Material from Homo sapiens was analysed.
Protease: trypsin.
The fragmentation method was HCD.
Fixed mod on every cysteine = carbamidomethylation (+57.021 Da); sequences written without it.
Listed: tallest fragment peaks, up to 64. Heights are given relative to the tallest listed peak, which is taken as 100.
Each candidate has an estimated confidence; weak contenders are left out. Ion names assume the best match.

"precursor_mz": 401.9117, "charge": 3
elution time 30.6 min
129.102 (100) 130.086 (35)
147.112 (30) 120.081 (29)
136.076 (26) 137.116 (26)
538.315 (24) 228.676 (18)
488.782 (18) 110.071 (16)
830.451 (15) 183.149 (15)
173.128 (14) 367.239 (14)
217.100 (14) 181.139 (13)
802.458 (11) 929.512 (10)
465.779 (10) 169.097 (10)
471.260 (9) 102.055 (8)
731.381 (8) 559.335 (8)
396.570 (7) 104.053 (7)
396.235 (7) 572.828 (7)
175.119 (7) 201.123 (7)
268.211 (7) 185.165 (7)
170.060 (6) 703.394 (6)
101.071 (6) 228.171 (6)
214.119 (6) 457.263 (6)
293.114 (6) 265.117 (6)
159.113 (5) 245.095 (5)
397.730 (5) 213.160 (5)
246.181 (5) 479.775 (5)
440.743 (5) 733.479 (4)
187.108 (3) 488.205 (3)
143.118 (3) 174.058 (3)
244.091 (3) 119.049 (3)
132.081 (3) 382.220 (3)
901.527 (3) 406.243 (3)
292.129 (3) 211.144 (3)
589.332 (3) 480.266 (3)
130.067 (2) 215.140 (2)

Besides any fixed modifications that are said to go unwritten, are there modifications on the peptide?
Modifications to report: none.

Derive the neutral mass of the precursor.
Subtract 1.00728 from the m/z and multiply the result by 3: 1202.713 Da.

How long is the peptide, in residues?
Its length is 10 residues.

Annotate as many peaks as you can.
147.11: y(1), 246.18: y(2), 733.48: y(6), 367.24: y(6)^2, 488.78: y(8)^2, 538.32: y(9)^2, 228.17: b(2), 471.26: b(4), 406.24: b(7)^2, 479.78: b(8)^2, 129.10: y(1)-H2O, 130.09: y(1)-NH3, 480.27: y(8)-NH3^2, 211.14: b(2)-NH3, 397.73: b(7)-NH3^2, 396.24: precursor-NH3^3, 102.06: imm(E), 120.08: imm(F), 396.57: precursor-NH3^3 iso1

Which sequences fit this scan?
KVNELRAFVK
Confidence: near certain, 99%

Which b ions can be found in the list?
b2, b4, b7 and b8.

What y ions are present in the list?
y1, y2, y6, y8 and y9.

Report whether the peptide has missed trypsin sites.
Count: 2. Location: after K1 and R6.

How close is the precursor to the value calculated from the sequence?
Error in ppm: -0.2 (calculated m/z 401.9118).